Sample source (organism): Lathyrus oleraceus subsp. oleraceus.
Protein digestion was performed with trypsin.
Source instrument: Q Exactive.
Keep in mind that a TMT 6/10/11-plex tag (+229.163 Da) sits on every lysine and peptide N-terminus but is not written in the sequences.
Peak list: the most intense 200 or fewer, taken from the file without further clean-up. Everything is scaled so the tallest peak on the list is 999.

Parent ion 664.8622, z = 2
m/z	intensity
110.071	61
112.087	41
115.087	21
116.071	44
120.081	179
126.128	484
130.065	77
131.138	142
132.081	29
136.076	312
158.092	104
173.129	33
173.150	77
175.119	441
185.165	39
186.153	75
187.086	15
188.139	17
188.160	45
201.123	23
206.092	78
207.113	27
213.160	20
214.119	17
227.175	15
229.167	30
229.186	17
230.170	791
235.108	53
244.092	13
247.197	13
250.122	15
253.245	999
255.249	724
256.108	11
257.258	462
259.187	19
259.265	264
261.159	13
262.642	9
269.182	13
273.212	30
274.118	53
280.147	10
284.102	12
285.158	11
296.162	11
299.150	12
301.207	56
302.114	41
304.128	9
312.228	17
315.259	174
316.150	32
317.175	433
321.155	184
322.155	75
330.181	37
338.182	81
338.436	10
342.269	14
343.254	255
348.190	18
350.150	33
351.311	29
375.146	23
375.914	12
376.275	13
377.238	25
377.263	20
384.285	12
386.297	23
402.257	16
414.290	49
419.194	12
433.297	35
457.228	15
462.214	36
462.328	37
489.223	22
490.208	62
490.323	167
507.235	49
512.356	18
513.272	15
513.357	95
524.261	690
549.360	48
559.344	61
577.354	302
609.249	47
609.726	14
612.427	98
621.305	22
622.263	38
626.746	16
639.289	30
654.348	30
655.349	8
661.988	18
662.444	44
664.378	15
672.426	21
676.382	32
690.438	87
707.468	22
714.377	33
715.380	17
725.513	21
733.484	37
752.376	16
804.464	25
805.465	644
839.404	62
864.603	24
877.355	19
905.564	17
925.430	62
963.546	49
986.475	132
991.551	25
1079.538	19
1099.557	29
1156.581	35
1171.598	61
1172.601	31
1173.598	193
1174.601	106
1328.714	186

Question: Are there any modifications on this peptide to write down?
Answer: Nope.

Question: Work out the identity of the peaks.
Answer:
175.119,y1 +R
338.182,y2 +Y
524.261,y3 +W
639.289,y4 +D
752.376,y5 +I
839.404,y6 +S
986.475,y7 +F
343.254,b1 +L
490.323,b2 +F
577.354,b3 +S
690.438,b4 +I
805.465,b5 +D
991.551,b6 +W
158.092,y1-NH3
321.155,y2-NH3
507.235,y3-NH3
622.263,y4-NH3
559.344,b3-H2O
672.426,b4-H2O
315.259,a1
462.328,a2
549.360,a3
662.444,a4
963.546,a6
1328.714,precursor
316.150,int(SID)
330.181,int(FSI-H2O)
348.190,int(FSI)
112.087,imm. R-NH3
120.081,imm. F
136.076,imm. Y
230.170,intact tag
126.128,reporter
131.138,reporter

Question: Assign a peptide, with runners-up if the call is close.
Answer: LFSIDWYR 99%